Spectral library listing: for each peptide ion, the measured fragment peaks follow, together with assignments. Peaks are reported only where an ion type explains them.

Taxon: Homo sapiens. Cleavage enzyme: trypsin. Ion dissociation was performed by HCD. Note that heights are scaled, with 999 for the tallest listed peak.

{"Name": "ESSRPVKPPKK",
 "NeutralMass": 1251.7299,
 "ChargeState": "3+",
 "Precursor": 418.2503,
 "mz_values": [102.055, 129.102, 130.086, 147.113, 189.087, 195.113, 226.155, 235.160, 275.208, 323.208, 354.249, 372.260, 412.247, 432.240, 442.204, 451.303, 452.287, 460.214, 469.313, 480.767, 518.835, 544.814, 553.345, 553.818, 562.351, 597.408, 638.326, 766.420, 784.430],
 "intensity_values": [92, 999, 159, 172, 38, 38, 337, 221, 69, 228, 58, 227, 169, 149, 351, 143, 36, 36, 647, 38, 74, 97, 41, 74, 100, 56, 386, 358, 91],
 "label": ["a1", "y1-18", "y1-17", "y1", "a2", "int PP", "int KP", "y4^2+", "y2", "int KPP", "y3-18", "y3", "parent-18^3+", "b8-18^2+", "b4-18", "y4-18", "y4-17", "b4", "y4", "b9-18^2+", "y9^2+", "b10-18^2+", "y10-18^2+", "b10^2+", "y10^2+", "y5", "b6-18", "b7-18", "b7"]}
Chance of being right: 0.99